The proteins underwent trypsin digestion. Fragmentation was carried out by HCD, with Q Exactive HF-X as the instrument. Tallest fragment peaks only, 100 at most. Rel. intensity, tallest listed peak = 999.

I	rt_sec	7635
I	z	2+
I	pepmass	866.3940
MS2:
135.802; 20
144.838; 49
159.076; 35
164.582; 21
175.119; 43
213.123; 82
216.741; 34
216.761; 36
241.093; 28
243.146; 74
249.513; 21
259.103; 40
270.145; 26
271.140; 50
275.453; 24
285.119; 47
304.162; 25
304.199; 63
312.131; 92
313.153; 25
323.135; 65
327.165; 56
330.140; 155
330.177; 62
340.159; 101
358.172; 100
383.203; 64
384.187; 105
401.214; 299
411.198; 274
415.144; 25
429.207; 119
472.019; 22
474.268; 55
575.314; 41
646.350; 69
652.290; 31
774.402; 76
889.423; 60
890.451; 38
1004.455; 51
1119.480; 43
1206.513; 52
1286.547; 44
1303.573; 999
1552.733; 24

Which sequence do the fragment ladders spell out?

Neutral mass 1730.773 Da (precursor m/z 866.3940, 2+).

y ladder from the C-terminus, baseline water + proton = 19.018:
y1 175.119: +156.101 = R
y2 304.162: +129.043 = E
y4 474.268: +170.106 = a mass that would fit A + V, or G + L/I
y5 575.314: +101.046 = T
y6 646.350: +71.036 = A
y7 774.402: +128.052 = Q
y8 889.423: +115.021 = D
y9 1004.455: +115.032 = D
y10 1119.480: +115.025 = D
y11 1206.513: +87.033 = S
y12 1303.573: +97.060 = P
The last y ion falls 428.21 short of MH+, which corresponds to an unassigned stretch

b-ion ladder, read starting at the N-terminus, from a single proton (1.007):
b2 159.076: +158.069 = a mass that would fit A + S, or G + T
b(n) 330.140: +171.064 = a mass that would fit G + N
b(n) 429.207: +99.067 = V

Putting the steps together: <158.069><171.064>VPSDDDQAT<170.106>ER. This is not a full sequence.

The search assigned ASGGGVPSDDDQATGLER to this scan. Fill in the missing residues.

AS weighs 158.069, for the gap of 158.069.
GGG weighs 171.064, for the gap of 171.064.
GL weighs 170.106, for the gap of 170.106.
Total: 1730.771 Da calculated, 1730.773 Da from the precursor.

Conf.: 0.99
Labelled peaks:
159.076 → b2
175.119 → y1
259.103 → internal SGGG
271.140 → internal GGGV
304.162 → y2
312.131 → b5-H2O
330.140 → b5
358.172 → internal QATG
401.214 → a6
411.198 → b6-H2O
415.144 → internal PSDD
429.207 → b6
474.268 → y4
575.314 → y5
646.350 → y6
652.290 → y12²⁺
774.402 → y7
889.423 → y8
1004.455 → y9
1119.480 → y10
1206.513 → y11
1286.547 → y12-NH3
1303.573 → y12